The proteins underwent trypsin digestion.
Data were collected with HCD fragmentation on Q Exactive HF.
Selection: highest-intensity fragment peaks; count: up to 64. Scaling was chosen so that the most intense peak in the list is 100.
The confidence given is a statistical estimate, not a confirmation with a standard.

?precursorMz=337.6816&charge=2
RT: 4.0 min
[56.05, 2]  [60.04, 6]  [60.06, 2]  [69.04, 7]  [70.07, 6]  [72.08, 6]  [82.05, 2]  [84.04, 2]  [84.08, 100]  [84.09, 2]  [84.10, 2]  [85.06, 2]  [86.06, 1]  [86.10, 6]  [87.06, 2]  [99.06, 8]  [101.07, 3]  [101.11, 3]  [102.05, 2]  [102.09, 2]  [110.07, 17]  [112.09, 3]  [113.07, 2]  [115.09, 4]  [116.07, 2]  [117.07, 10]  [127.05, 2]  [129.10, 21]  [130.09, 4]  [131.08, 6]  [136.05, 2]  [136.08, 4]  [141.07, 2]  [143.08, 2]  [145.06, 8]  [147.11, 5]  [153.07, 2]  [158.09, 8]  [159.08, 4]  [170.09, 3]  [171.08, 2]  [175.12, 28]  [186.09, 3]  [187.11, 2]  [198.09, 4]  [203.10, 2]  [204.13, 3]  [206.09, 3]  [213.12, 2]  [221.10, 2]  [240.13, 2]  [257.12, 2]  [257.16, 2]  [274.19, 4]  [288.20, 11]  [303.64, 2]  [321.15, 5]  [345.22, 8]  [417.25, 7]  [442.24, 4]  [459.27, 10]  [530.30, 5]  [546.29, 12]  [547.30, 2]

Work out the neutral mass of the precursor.
673.349 Da, which is the difference m/z − 1.00728 multiplied by 2.

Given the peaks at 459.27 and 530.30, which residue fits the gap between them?
The observed gap, 71.03, agrees with the residue mass of alanine (A), 71.04.

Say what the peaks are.
60.04 Imm-S, 72.08 Imm-V, 87.06 Imm-N, 112.09 Imm-R-NH3, 117.07 a(2), 127.05 b(2)-H2O, 145.06 b(2), 158.09 y(1)-NH3, 175.12 y(1), 198.09 b(3)-H2O, 257.12 internal ANA, 257.16 y(2)-NH3, 274.19 y(2), 345.22 y(3), 442.24 y(4)-NH3, 459.27 y(4), 530.30 y(5)

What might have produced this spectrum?
* GSANAVR (very strong, 98%)

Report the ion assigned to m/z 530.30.
The peak at m/z 530.30 is the ion y(5), which here means the last 5 residues (ANAVR), charge 1+.

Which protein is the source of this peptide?
Mitochondrial import inner membrane translocase subunit Tim17-B (TIMM17B, O60830, Homo sapiens), residues 50 to 56.